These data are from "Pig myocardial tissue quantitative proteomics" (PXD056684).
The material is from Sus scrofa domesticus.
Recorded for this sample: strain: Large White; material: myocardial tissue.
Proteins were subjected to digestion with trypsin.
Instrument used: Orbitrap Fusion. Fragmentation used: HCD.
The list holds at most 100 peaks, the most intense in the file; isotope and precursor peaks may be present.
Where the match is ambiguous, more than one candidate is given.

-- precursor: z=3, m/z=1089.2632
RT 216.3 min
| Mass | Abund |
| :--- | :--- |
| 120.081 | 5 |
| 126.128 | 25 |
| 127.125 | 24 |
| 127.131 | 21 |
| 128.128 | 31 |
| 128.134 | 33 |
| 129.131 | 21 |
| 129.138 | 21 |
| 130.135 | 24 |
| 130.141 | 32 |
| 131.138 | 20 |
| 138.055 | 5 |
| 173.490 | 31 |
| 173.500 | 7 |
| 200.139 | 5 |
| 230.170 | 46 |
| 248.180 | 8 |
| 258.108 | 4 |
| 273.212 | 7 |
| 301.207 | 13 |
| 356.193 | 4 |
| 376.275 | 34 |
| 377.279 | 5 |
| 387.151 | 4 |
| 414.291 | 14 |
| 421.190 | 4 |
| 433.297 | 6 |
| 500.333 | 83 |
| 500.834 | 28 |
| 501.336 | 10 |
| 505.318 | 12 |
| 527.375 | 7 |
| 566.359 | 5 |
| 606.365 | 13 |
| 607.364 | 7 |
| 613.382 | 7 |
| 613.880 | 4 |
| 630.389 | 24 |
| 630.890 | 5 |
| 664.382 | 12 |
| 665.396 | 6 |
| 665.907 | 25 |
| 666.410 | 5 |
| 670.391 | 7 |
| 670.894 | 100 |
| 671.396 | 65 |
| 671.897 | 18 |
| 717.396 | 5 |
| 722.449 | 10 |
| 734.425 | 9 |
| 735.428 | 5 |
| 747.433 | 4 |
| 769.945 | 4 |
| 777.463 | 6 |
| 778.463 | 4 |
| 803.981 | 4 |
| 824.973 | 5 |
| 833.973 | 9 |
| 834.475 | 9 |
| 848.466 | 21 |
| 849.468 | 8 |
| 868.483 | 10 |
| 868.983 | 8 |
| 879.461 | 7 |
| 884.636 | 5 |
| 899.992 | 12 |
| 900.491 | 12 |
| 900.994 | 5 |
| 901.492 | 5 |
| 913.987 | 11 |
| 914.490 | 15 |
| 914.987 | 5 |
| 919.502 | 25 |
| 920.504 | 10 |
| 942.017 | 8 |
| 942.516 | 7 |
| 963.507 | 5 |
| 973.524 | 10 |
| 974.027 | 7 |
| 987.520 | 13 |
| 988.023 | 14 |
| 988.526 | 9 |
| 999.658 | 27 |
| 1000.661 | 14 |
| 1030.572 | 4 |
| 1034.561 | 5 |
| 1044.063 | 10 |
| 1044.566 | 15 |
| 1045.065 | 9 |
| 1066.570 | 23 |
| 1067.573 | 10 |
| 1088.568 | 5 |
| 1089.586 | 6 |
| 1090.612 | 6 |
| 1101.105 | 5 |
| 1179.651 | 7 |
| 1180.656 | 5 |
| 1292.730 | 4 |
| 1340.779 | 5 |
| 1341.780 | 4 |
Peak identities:
* 120.081 = immonium F
* 126.128 = reporter
* 127.125 = reporter
* 127.131 = reporter
* 128.128 = reporter
* 128.134 = reporter
* 129.131 = reporter
* 129.138 = reporter
* 130.135 = reporter
* 130.141 = reporter
* 131.138 = reporter
* 230.170 = whole tag
* 273.212 = a1
* 301.207 = b1
* 376.275 = y1
* 377.279 = y1 iso1
* 414.291 = b2
* 421.190 = int(C[Carbamidomethyl]FL)
* 500.333 = b5++
* 500.834 = b5++ iso1
* 501.336 = b5++ iso2
* 505.318 = y2
* 527.375 = b3
* 606.365 = y3
* 607.364 = y3 iso1
* 613.382 = b7++
* 613.880 = b7++ iso1
* 670.894 = b8++
* 671.396 = b8++ iso1
* 671.897 = b8++ iso2
* 717.396 = y4-NH3
* 734.425 = y4
* 735.428 = y4 iso1
* 769.945 = b10++
* 824.973 = b11-H2O++
* 833.973 = b11++
* 834.475 = b11++ iso1
* 848.466 = y5
* 849.468 = y5 iso1
* 884.636 = b4
* 913.987 = b12++
* 914.490 = b12++ iso1
* 914.987 = b12++ iso2
* 919.502 = y6
* 920.504 = y6 iso1
* 963.507 = y14++
* 987.520 = b13++
* 988.023 = b13++ iso1
* 988.526 = b13++ iso2
* 999.658 = b5
* 1000.661 = b5 iso1
* 1044.063 = b14++
* 1044.566 = b14++ iso1
* 1045.065 = b14++ iso2
* 1066.570 = y7
* 1067.573 = y7 iso1
* 1179.651 = y8
* 1180.656 = y8 iso1
* 1292.730 = y9
* 1340.779 = b8
* 1341.780 = b8 iso1
Interpretation: [TMT6plex]-AILK[TMT6plex]DPEDPTQC[Carbamidomethyl]FLLFANQTEK[TMT6plex]
P(correct): 99%
Modifications: a TMT 6/10/11-plex tag on the N-terminus, a TMT 6/10/11-plex tag on K4, carbamidomethylation on C12 and a TMT 6/10/11-plex tag on K22
Theoretical neutral mass: 3264.7673 Da
Error: +0.1 ppm
Bonds covered: 19 of 21
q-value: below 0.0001
Observed mass: 3264.768 Da